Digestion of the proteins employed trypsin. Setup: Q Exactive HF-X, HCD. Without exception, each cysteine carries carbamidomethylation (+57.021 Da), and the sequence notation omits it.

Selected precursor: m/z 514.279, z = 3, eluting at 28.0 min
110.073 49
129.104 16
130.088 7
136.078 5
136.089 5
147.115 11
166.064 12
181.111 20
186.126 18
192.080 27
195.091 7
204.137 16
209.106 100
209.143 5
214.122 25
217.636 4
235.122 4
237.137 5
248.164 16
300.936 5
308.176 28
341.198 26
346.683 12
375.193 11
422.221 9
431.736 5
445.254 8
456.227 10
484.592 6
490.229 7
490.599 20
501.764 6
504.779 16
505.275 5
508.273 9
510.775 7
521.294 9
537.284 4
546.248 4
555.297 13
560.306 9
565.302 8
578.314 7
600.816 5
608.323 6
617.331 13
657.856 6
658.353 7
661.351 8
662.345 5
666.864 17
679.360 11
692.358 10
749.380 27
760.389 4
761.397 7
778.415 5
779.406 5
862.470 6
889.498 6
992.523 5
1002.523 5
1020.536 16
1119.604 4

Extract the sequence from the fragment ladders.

For precursor m/z 514.279 and charge 3+: neutral mass 1539.815 Da.

With water plus a proton (19.018) as the starting point, the y ladder from the C-terminus reads:
y1 147.115: +128.097 = K
y2 204.137: +57.022 = G
y3 341.198: +137.061 = H
y4 456.227: +115.029 = D
y5 555.297: +99.070 = V
y6 692.358: +137.061 = H
y7 749.380: +57.022 = G
y8 862.470: +113.090 = L/I
y10 1020.536: +158.066 = a mass that would fit A + S, or G + T
y11 1119.604: +99.068 = V
MH+ - last y ion: 421.22 = a stretch that the mass alone does not identify

b series (read from the N-terminus; start 1.007, a proton):
b2 209.106: +208.099 = a mass that would fit A + H
b3 308.176: +99.070 = V
b4 422.221: +114.045 = N
b5 521.294: +99.073 = V
b6 578.314: +57.020 = G
b7 679.360: +101.046 = T

Putting the steps together: [208.099]VNVGTLGHVDHGK. This is not a full sequence. Any L could be I.

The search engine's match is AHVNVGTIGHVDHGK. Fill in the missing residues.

AH weighs 208.096, for the gap of 208.099.
Peptide mass: 1539.791 Da (calculated).

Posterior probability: 99%
Ion assignments: b2 209.106, immonium H 110.073, b3 308.176, y7 749.380, y3 341.198, internal-VN 214.122, y14^3 490.599, a2 181.111, y2-H2O 186.126, y13^2 666.864, y2 204.137, y1-H2O 129.104, y10 1020.536, y5 555.297, y12^2 617.331, y6^2 346.683, y7^2 375.193, b7 679.360, y1 147.115, y6 692.358, y4 456.227, parent-H2O^3 508.273, y11^2 560.306, b4 422.221, b5 521.294, b7-H2O 661.351, y10^2 510.775, b6 578.314, internal-GH 195.091, y13-NH3^2 658.353, y1-NH3 130.088, y12-H2O^2 608.323, y8 862.470, y13-H2O^2 657.856, y10-H2O^2 501.764, y8^2 431.736, y10-H2O 1002.523, internal-HV 237.137, b12^2 600.816, internal-HV-CO 209.143, y11 1119.604, y5-H2O 537.284